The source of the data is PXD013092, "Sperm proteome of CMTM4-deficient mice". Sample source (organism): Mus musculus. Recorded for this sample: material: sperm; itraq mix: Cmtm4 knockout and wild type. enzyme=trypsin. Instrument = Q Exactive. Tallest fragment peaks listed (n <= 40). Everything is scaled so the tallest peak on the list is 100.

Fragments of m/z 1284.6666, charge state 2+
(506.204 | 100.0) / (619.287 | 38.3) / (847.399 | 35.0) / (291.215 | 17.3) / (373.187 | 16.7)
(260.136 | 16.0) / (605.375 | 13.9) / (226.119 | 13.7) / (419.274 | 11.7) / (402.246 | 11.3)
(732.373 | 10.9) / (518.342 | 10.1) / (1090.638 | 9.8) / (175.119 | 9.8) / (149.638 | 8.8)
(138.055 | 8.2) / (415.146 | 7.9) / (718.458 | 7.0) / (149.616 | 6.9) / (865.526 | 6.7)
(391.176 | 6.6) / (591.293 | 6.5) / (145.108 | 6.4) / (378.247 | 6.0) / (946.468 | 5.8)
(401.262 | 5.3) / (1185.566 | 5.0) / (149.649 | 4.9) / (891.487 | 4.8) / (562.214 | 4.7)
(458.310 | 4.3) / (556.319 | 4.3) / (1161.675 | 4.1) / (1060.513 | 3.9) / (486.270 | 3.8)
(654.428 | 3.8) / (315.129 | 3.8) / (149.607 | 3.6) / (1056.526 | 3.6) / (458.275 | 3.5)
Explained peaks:
  506.204 b3
  619.287 b4
  847.399 b6
  291.215 y1
  373.187 int PQF
  260.136 b1
  605.375 y4
  226.119 int PQ
  419.274 y2
  402.246 y2-NH3
  732.373 b5
  518.342 y3
  1090.638 y8
  718.458 y5
  865.526 y6
  391.176 b2
  591.293 a4
  145.108 whole tag
  946.468 b7
  401.262 y2-H2O
  1161.675 y9
  1060.513 b8
  486.270 int PQFL
  315.129 int NEA
Top candidate: (+144.10)-DMDLIDVNEAFAPQFLSVQK(+144.10) (prob. 0.99)
Formula: C110[13C]6H182N26[15N]2O35S
Theoretical neutral mass: 2567.3185 Da
Share of listed intensity explained: 80%
Bonds covered: 16 of 19
Protein's organism: Mus musculus
Order not fixed by the main ion series: E9-F11, P13-Q14